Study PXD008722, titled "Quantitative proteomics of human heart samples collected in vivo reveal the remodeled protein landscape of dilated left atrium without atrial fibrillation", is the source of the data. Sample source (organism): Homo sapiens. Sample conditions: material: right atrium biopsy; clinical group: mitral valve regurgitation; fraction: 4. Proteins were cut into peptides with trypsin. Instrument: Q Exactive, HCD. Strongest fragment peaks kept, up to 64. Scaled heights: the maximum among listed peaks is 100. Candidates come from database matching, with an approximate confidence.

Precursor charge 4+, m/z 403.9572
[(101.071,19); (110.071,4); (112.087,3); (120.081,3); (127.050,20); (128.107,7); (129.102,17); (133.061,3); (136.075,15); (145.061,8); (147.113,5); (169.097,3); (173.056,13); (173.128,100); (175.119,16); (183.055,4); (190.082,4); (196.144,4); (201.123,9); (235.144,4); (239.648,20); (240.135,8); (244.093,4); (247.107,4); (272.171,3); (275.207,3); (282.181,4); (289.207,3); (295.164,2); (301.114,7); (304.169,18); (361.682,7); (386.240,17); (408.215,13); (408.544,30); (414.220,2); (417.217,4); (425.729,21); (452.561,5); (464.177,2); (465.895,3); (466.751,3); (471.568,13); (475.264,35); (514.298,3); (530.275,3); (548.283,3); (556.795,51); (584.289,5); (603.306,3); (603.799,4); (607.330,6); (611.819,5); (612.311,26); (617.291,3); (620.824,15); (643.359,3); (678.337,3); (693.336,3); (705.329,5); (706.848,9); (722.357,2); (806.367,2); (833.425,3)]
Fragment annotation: 101.071 -> imm. Q; 112.087 -> imm. R-NH3; 120.081 -> imm. F; 136.075 -> imm. Y; 145.061 -> int. GD-CO; 173.056 -> int. GD; 173.128 -> a2; 175.119 -> y1; 201.123 -> b2; 239.648 -> y3 2+; 240.135 -> b3-H2O; 244.093 -> int. DQ; 295.164 -> y4-H2O 2+; 301.114 -> int. GDQ; 304.169 -> y4 2+; 361.682 -> y5 2+; 414.220 -> y9 3+; 417.217 -> y6-NH3 2+; 425.729 -> y6 2+; 452.561 -> y10 3+; 464.177 -> int. GDQY; 466.751 -> y7-NH3 2+; 471.568 -> y11 3+; 475.264 -> y7 2+; 548.283 -> y8-NH3 2+; 556.795 -> y8 2+; 607.330 -> y4; 611.819 -> y9-H2O 2+; 612.311 -> y9-NH3 2+; 620.824 -> y9 2+; 678.337 -> y10 2+; 705.329 -> y5-NH3; 706.848 -> y11 2+; 722.357 -> y5; 833.425 -> y6-NH3
Assignment: SLGDQYVKDEFRR
Est. probability: 99%
Modified residues: none
Theoretical neutral mass: 1611.8005 Da
Precursor mass error: -0.5 ppm
Backbone bonds with an ion: 10 of 12
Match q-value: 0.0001
Source protein: Succinate dehydrogenase assembly factor 3, mitochondrial (SDHAF3, Q9NRP4)
Protein positions: 29-41
Organism: Homo sapiens
Precursor neutral mass: 1611.800 Da